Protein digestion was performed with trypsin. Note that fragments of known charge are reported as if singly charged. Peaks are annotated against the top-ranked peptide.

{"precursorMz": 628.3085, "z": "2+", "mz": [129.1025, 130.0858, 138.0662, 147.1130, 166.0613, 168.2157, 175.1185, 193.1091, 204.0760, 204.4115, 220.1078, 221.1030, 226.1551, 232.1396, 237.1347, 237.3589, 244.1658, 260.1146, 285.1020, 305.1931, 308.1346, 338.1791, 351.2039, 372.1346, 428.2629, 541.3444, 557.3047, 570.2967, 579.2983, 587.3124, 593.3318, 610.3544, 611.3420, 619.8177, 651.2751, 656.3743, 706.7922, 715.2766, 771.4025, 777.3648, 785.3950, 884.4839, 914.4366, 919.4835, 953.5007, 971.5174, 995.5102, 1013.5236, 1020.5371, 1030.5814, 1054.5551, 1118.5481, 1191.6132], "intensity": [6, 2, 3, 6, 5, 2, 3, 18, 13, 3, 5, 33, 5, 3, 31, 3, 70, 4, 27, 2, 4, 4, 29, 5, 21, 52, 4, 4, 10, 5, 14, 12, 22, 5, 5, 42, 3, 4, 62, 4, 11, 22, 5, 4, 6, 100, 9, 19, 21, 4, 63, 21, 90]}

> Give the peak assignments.
y1 +R at 175.1185 | y2 +G at 232.1396 | y4 +PV at 428.2629 | y5 +L at 541.3444 | y6 +D at 656.3743 | y7 +N[Deamidated] at 771.4025 | y8 +I at 884.4839 | y9 +S at 971.5174 | y10 +M[Oxidation] at 1118.5481 | b2 +HM[Oxidation] at 285.1020 | b3 +S at 372.1346 | b6 +IN[Deamidated]D at 715.2766 | y9-H2O at 953.5007 | y10-CH4SO at 1054.5551 | b2-CH4SO at 221.1030 | b3-CH4SO at 308.1346 | b6-CH4SO at 651.2751

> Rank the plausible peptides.
HM[Oxidation]SIN[Deamidated]DLPVGR 0.99

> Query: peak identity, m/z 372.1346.
It is b3 at m/z 372.1346: the first 3 residues (HMS), charge 1+.

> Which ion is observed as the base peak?
At m/z 971.5174: y9, corresponding to the last 9 residues (SINDLPVGR), charge 1+.

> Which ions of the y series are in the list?
y1, y2, y4, y5, y6, y7, y8, y9 and y10.